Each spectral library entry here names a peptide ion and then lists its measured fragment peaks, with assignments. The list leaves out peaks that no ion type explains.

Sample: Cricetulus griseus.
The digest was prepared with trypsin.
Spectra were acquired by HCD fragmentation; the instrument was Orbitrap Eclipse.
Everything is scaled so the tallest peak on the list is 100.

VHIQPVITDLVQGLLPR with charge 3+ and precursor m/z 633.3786
  175.120 | 20 = y1
  185.165 | 9 = internal VI-CO
  201.124 | 21 = internal DL-CO
  213.159 | 13 = internal VI
  215.139 | 11 = internal IT
  217.081 | 14 = internal TD
  228.134 | 10 = internal VQ
  229.119 | 17 = internal DL
  255.147 | 14 = y2-NH3
  272.173 | 35 = y2
  299.173 | 14 = internal QGL
  330.167 | 19 = internal ITD
  337.705 | 13 = b6++
  385.260 | 31 = y3
  394.247 | 15 = b7++
  478.280 | 32 = b4
  493.767 | 9 = b9-NH3++
  555.362 | 82 = y5
  666.404 | 15 = y6-NH3
  674.406 | 37 = b6
  683.416 | 100 = y6
  782.497 | 38 = y7
  787.497 | 24 = b7
  1003.546 | 54 = b9
  1111.651 | 10 = y10
  1116.658 | 31 = b10
Match confidence: secure

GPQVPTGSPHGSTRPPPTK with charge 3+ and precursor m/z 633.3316
  155.081 | 7 = b2
  226.118 | 5 = internal PQ
  265.128 | 3 = b3-H2O
  283.139 | 24 = b3
  343.162 | 3 = internal PTGS
  354.213 | 17 = a4
  382.209 | 13 = b4
  539.313 | 7 = y5
  577.273 | 3 = internal PTGSPH
  587.821 | 11 = y11++
  631.336 | 3 = y12++
  659.840 | 4 = y13++
  710.372 | 4 = y14++
  749.896 | 9 = y15-H2O++
  750.384 | 15 = y15-NH3++
  758.895 | 96 = y15++
  759.396 | 100 = y15++ 13C
  808.431 | 13 = y16++
  940.519 | 6 = y9
  1174.630 | 5 = y11
Match confidence: secure